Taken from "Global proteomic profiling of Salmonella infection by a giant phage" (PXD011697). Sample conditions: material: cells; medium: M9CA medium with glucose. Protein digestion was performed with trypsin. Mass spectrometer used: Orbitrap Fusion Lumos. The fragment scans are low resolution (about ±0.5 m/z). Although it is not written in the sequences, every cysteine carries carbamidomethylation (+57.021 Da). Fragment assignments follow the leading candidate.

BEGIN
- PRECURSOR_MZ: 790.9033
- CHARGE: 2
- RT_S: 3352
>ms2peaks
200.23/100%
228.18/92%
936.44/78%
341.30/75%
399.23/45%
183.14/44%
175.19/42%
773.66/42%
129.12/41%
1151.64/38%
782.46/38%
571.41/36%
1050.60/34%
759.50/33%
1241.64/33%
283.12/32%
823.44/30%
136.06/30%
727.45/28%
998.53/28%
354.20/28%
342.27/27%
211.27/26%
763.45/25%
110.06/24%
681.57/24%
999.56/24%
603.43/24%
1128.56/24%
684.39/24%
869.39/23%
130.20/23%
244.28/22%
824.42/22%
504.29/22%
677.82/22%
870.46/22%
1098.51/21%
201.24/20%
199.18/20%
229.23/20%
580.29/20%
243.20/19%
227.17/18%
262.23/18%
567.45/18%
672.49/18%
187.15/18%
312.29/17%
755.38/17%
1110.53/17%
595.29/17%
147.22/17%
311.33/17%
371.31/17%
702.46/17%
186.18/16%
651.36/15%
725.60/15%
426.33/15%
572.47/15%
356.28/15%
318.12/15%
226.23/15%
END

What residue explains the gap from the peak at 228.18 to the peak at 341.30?
With a residue mass of 113.08, leucine or isoleucine (L/I) matches the gap of 113.12.

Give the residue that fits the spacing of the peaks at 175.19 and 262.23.
With a residue mass of 87.03, serine (S) matches the gap of 87.04.

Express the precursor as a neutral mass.
With 1.00728 as the proton mass, (m/z − 1.00728) × 2 = 1579.792 Da.

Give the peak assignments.
| m/z | ion |
|---|---|
| 175.19 | y1 |
| 262.23 | y2 |
| 399.23 | y3 |
| 571.41 | y5 |
| 684.39 | y6 |
| 755.38 | y7 |
| 869.39 | y8 |
| 998.53 | y9 |
| 228.18 | b2 |
| 341.30 | b3 |
| 244.28 | y2-H2O |
| 1110.53 | y10-NH3 |
| 211.27 | b2-NH3 |
| 1050.60 | b10-NH3 |
| 200.23 | a2 |
| 426.33 | a4 |
| 110.06 | imm H |
| 572.47 | y5 iso1 |

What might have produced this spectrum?
NLILEENALGDHSR
Confidence in the match: 99%

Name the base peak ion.
At m/z 200.23 the ion is a2, which denotes the first 2 residues (NL), charge 1+, minus CO.

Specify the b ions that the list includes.
b2 and b3.

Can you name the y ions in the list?
y1, y2, y3, y5, y6, y7, y8 and y9.

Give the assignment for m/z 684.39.
Identity of m/z 684.39: y6 - the last 6 residues (LGDHSR), charge 1+.